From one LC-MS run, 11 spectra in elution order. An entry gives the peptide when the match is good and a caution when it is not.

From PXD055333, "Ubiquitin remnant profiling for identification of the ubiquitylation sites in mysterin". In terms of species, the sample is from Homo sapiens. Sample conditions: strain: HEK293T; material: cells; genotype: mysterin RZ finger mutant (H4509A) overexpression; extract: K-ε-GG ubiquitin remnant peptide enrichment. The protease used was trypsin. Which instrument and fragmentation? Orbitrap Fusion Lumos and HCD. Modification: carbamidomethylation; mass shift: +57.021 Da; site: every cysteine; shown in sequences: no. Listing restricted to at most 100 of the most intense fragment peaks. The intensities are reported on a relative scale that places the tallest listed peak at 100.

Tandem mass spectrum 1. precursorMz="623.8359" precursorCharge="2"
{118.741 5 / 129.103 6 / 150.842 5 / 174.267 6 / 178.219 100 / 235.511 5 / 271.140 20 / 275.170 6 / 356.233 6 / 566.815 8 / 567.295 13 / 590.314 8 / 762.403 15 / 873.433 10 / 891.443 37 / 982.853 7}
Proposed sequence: LK(+114.04)ETAENSLK [90%]
Matched intensity: 36%
Bonds covered: 4 of 9
Residues whose order the peaks leave open: T4-A5, E6-K10
Assigned peaks: {"129.10": "y1-H2O", "356.23": "b2", "567.30": "y9++", "590.31": "y5", "762.40": "y7", "873.43": "y8-H2O", "891.44": "y8"}

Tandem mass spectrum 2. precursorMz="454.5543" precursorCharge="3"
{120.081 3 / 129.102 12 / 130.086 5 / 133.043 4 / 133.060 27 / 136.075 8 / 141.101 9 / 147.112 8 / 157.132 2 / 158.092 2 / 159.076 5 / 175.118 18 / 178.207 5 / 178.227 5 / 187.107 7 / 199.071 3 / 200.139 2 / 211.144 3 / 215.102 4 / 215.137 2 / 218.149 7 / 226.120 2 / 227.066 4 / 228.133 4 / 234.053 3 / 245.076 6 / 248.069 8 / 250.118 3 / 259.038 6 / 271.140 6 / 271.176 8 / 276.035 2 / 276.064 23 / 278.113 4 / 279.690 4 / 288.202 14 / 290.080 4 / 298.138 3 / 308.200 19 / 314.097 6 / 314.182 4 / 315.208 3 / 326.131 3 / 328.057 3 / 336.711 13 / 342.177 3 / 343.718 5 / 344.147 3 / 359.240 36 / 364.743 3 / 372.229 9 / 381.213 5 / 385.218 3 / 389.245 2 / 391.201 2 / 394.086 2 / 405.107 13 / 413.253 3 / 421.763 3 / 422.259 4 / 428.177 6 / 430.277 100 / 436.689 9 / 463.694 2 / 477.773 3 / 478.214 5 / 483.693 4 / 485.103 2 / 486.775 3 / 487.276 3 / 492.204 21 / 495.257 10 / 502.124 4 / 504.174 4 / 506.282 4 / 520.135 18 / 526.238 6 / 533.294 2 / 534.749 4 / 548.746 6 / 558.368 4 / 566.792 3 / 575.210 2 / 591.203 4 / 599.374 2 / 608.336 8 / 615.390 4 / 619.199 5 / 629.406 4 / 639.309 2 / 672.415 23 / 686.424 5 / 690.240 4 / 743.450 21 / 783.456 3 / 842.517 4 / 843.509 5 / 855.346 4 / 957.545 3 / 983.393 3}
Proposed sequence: DCEDVAK(+114.04)AALR [99%]
Matched intensity: 53%
Bonds covered: 9 of 10
Residues whose order the peaks leave open: D1-C2
Assigned peaks: {"133.04": "Imm-C(cam)", "158.09": "y1-NH3", "175.12": "y1", "187.11": "internal-DV-CO", "215.10": "internal-DV", "227.07": "internal-ED-H2O", "245.08": "internal-ED", "248.07": "a2", "271.18": "y2-NH3", "276.06": "b2", "288.20": "y2", "290.08": "internal-CE", "314.18": "internal-AK(+114.04)", "326.13": "internal-EDV-H2O", "336.71": "y5++", "344.15": "internal-EDV", "359.24": "y3", "372.23": "y6++", "385.22": "internal-AK(+114.04)A", "405.11": "b3", "413.25": "y4-NH3", "421.76": "y7++", "430.28": "y4", "502.12": "b4-H2O", "504.17": "internal-CEDV", "520.14": "b4", "591.20": "a5", "619.20": "b5", "672.42": "y5", "690.24": "b6", "743.45": "y6", "842.52": "y7", "957.55": "y8"}

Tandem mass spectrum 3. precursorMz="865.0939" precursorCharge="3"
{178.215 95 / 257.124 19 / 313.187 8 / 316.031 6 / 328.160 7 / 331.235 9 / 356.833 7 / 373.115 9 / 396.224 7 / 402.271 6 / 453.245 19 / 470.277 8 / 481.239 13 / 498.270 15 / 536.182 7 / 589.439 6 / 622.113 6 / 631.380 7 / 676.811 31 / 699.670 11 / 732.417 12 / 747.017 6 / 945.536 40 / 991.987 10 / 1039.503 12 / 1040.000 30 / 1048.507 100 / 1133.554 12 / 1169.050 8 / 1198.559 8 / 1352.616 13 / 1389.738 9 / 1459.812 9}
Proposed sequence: AGQAGLPCDYTANSK(+114.04)GGVTTQALAK [90%]
Matched intensity: 56%
Bonds covered: 9 of 24
Residues whose order the peaks leave open: A1-Q3, G5-L6, P7-T11, A12-K15, G16-V18, T20-Q21, L23-K25
Assigned peaks: {"257.12": "b3", "313.19": "internal-QAL", "328.16": "b4", "331.24": "y3", "373.12": "internal-PCD", "402.27": "y4", "481.24": "b6-NH3", "498.27": "b6", "536.18": "internal-PCDY", "631.38": "y6", "732.42": "y7", "945.54": "y10", "1039.50": "y19-H2O++", "1040.00": "y19-NH3++", "1048.51": "y19++", "1133.55": "y21++", "1459.81": "y14"}

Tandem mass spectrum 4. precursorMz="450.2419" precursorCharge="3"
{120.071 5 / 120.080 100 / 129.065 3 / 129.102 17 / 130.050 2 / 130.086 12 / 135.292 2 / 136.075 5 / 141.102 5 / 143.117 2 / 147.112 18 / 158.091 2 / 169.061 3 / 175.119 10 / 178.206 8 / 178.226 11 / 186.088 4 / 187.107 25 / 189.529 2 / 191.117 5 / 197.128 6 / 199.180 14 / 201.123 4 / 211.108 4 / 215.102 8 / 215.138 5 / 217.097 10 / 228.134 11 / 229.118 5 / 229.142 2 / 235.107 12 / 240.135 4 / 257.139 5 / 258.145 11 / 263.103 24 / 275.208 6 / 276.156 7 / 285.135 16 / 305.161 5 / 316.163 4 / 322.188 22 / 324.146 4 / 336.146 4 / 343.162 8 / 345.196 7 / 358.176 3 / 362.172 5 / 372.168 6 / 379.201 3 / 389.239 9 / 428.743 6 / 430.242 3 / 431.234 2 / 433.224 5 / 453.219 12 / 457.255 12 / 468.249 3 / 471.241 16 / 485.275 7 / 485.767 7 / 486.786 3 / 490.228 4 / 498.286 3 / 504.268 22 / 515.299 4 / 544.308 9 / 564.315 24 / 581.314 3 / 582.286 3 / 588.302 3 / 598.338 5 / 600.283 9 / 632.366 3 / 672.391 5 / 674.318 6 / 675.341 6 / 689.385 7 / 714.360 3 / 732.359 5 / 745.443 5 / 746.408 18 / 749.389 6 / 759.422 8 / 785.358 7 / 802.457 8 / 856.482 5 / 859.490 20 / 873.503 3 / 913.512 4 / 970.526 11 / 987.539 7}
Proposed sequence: FDVQLK(+114.04)DLEK [99%]
Matched intensity: 42%
Bonds covered: 8 of 9
Residues whose order the peaks leave open: F1-D2
Assigned peaks: {"120.08": "Imm-F", "129.10": "y1-H2O", "130.09": "y1-NH3", "147.11": "y1", "235.11": "a2", "258.15": "y2-H2O", "263.10": "b2", "276.16": "y2", "343.16": "internal-DVQ", "362.17": "b3", "389.24": "y3", "430.24": "y6++", "485.28": "y7-H2O++", "485.77": "y7-NH3++", "490.23": "b4", "504.27": "y4", "746.41": "y5", "859.49": "y6", "970.53": "y7-NH3", "987.54": "y7"}
Likely interfering peptide: HFSVEGQLEFR/3 at m/z 450.23, with y1 175.12, b2 285.14, y2 322.19, b3 372.17, y4 564.32, y6 749.39, b7 785.36

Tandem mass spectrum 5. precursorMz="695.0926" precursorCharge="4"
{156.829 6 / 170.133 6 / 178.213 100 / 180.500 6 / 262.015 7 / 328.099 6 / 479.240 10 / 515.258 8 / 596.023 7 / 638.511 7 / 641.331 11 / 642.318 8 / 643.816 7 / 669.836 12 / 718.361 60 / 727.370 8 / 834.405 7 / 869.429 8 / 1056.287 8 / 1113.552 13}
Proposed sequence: ALK(+114.04)EELQAAGGCPGPAGDTLLHCAAR [60%]
Assigned peaks: {"479.24": "y14+++", "641.33": "y12++", "669.84": "y13++", "718.36": "y14++", "727.37": "y6", "1113.55": "y10"}

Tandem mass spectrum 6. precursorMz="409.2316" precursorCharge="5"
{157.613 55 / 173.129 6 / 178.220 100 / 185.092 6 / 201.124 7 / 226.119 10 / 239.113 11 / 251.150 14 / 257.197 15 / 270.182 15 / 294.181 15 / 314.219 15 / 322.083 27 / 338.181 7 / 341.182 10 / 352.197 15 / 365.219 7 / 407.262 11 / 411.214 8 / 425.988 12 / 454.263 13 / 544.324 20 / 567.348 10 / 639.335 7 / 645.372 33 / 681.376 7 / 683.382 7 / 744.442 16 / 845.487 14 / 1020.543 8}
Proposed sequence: K(+114.04)VPDKLLDSSTVTHLFK [55%]; or KVPDK(+114.04)LLDSSTVTHLFK [30%]
The site of the modification is ambiguous.
Assigned peaks (best match): {"294.18": "y2", "314.22": "a2", "338.18": "internal-VTH", "341.18": "internal-PDK", "352.20": "internal-THL", "407.26": "y3", "454.26": "internal-PDKL", "544.32": "y4", "567.35": "internal-PDKLL", "645.37": "y5", "681.38": "parent+++", "744.44": "y6", "845.49": "y7"}

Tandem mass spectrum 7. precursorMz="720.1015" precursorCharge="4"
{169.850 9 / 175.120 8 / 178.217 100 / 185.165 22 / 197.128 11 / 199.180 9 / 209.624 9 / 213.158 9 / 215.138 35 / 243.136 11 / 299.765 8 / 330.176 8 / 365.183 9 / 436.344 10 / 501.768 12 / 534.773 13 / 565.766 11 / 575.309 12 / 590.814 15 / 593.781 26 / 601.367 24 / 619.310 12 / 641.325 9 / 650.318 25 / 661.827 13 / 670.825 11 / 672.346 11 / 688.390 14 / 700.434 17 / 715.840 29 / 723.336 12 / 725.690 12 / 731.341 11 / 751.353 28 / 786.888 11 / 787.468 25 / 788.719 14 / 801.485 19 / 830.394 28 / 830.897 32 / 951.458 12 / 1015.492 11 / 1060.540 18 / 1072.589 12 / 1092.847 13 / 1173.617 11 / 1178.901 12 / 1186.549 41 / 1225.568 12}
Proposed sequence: ELSANTAAFAK(+114.04)SAAMLGNSEDHTALSR [90%]
Matched intensity: 36%
Bonds covered: 10 of 26
Residues whose order the peaks leave open: E1-L2, S3-A10, G17-N18, S19-S26
Assigned peaks: {"175.12": "y1", "215.14": "a2", "243.14": "b2", "593.78": "y11++", "641.33": "y12-H2O++", "650.32": "y12++", "715.84": "y13++", "751.35": "y14++", "786.89": "y15++", "830.39": "y16++", "830.90": "y16++ isotope", "951.46": "y17++", "1015.49": "y9", "1186.55": "y11"}

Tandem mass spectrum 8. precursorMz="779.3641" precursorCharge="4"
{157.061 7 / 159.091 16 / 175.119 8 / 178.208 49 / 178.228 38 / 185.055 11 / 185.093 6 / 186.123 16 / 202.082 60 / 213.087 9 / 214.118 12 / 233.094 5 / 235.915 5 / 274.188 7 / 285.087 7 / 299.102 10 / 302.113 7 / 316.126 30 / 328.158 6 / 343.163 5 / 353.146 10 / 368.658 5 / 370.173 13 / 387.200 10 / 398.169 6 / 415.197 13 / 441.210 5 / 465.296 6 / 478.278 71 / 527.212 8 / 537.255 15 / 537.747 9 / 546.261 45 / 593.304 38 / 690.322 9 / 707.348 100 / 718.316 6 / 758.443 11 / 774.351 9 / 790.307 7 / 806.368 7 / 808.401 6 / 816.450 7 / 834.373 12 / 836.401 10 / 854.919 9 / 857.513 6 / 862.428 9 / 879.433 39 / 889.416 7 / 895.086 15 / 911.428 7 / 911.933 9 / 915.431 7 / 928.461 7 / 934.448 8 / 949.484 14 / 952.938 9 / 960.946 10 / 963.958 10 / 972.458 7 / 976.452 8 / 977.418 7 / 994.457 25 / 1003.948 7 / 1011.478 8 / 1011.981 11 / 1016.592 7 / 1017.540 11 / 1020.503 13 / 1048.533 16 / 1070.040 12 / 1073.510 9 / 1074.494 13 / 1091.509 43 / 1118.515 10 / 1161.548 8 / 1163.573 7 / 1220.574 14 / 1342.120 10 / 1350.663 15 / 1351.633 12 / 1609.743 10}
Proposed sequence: SNNVEMDWVLK(+114.04)HTGPNSPDTANDGFVR [99%]
Matched intensity: 68%
Bonds covered: 18 of 26
Residues whose order the peaks leave open: S1-N2, E5-M6, K11-H12, T13-P15, N16-S17, T20-A21, G24-F25
Assigned peaks: {"159.09": "Imm-W", "175.12": "y1", "185.06": "b2-NH3", "185.09": "internal-SP", "186.12": "internal-NV-CO", "202.08": "b2", "213.09": "internal-PD", "214.12": "internal-NV", "274.19": "y2", "299.10": "b3-NH3", "302.11": "internal-DW", "316.13": "b3", "343.16": "internal-NVE", "370.17": "internal-TGPN", "387.20": "a4", "398.17": "b4-NH3", "415.20": "b4", "478.28": "y4", "527.21": "b5-NH3", "537.26": "y10-H2O++", "537.75": "y10-NH3++", "546.26": "y10++", "593.30": "y5", "690.32": "y6-NH3", "707.35": "y6", "774.35": "y15++", "790.31": "b7", "834.37": "y16-NH3++", "879.43": "y8", "911.93": "b15++", "963.96": "y17++", "976.45": "y9-H2O", "977.42": "y9-NH3", "994.46": "y9", "1003.95": "b17-NH3++", "1011.48": "y18-H2O++", "1011.98": "y18-NH3++", "1020.50": "y18++", "1070.04": "y19++", "1073.51": "y10-H2O", "1074.49": "y10-NH3", "1091.51": "y10", "1118.52": "b19++", "1220.57": "y21++", "1342.12": "y23-NH3++"}

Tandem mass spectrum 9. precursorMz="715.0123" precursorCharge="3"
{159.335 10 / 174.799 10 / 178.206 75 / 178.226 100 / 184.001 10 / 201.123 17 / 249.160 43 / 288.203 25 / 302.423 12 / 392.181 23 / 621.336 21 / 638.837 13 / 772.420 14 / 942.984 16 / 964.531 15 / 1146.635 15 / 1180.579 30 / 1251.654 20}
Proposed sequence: YLDLEEEADTTK(+114.04)AFDLR [90%]
Matched intensity: 38%
Bonds covered: 6 of 16
Residues whose order the peaks leave open: Y1-D3, L4-E7, D9-T10, T11-K12, A13-D15, L16-R17
Assigned peaks: {"249.16": "a2", "288.20": "y2", "392.18": "b3", "621.34": "y5", "964.53": "y7", "1180.58": "y9", "1251.65": "y10"}

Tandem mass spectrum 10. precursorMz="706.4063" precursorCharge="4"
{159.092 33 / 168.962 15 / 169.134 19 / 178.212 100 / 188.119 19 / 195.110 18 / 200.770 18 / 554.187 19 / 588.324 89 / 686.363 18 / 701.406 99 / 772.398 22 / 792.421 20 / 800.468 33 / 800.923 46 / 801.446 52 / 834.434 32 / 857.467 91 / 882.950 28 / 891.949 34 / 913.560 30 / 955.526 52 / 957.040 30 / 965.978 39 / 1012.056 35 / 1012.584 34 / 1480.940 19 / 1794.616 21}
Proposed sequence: NELHNLLDKPQLQGIPVLVLGNK(+114.04)R [90%]
Matched intensity: 50%
Bonds covered: 7 of 23
Residues whose order the peaks leave open: N1-L7, D8-G14, P16-V17, G21-R24
Assigned peaks: {"588.32": "y4", "701.41": "y5", "792.42": "b14-NH3++", "800.47": "y6", "800.92": "b14++", "834.43": "b7", "857.47": "b15++", "913.56": "y7", "955.53": "b17++", "1012.06": "b18++"}

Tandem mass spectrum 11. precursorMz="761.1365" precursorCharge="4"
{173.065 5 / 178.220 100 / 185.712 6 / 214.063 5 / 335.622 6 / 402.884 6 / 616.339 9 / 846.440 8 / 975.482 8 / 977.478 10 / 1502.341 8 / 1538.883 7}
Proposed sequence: DK(+114.04)SQQVIVQGVHELYDLEETPVSWK [60%]
Assigned peaks: {"616.34": "y5", "846.44": "y7", "975.48": "y8", "977.48": "b16++"}